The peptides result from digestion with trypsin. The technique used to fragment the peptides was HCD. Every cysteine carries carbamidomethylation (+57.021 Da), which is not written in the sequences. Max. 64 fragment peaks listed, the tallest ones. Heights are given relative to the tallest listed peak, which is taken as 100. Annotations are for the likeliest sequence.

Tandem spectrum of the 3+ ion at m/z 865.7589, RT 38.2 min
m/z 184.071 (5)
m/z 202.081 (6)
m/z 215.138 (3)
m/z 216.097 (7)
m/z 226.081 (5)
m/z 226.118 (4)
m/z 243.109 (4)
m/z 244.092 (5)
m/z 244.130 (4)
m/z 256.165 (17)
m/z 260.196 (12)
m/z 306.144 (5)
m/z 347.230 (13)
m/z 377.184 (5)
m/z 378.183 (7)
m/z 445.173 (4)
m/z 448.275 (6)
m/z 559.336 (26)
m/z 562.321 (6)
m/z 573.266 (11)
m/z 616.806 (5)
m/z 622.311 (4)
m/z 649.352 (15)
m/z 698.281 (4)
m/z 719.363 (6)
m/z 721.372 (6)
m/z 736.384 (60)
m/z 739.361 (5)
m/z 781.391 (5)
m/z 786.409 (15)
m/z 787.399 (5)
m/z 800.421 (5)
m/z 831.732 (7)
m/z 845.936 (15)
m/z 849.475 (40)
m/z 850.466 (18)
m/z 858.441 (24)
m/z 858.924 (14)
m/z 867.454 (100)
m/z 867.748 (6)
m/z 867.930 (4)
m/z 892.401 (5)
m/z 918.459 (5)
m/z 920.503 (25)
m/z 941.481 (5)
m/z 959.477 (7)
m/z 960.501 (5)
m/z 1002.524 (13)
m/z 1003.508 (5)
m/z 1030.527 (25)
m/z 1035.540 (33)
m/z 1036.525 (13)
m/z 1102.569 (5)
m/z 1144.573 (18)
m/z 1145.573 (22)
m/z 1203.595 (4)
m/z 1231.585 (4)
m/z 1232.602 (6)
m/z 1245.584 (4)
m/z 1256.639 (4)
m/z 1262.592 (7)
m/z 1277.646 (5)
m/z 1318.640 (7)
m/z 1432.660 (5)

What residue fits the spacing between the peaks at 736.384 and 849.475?
Observed difference: 113.091. Matching residue: leucine or isoleucine (L/I). Residue mass: 113.084.

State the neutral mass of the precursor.
Neutral mass: 2594.255 Da; formula: (m/z − 1.00728) × 3.

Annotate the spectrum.
184.071 (int NS-H2O) | 202.081 (int NS) | 216.097 (int NT) | 243.109 (int NQ) | 244.092 (int QD) | 256.165 (b2) | 260.196 (y2) | 347.230 (y3) | 448.275 (y4) | 559.336 (b4) | 562.321 (y5) | 649.352 (y6) | 719.363 (y7-NH3) | 736.384 (y7) | 849.475 (y8) | 858.441 (b7) | 920.503 (y9) | 941.481 (b8-H2O) | 959.477 (b8) | 1030.527 (b9) | 1035.540 (y10) | 1144.573 (b10) | 1145.573 (y11-H2O) | 1231.585 (b11) | 1277.646 (y12) | 1318.640 (b12) | 1432.660 (b13)

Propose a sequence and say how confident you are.
1. (+43.01)-VLFRPSDTANSSNQDALSSNTSLK (prob. 0.99)

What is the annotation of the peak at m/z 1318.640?
m/z 1318.640 is b12: the first 12 residues (VLFRPSDTANSS), charge 1+.

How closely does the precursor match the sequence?
The expected m/z is 865.7597, making the error -0.9 ppm.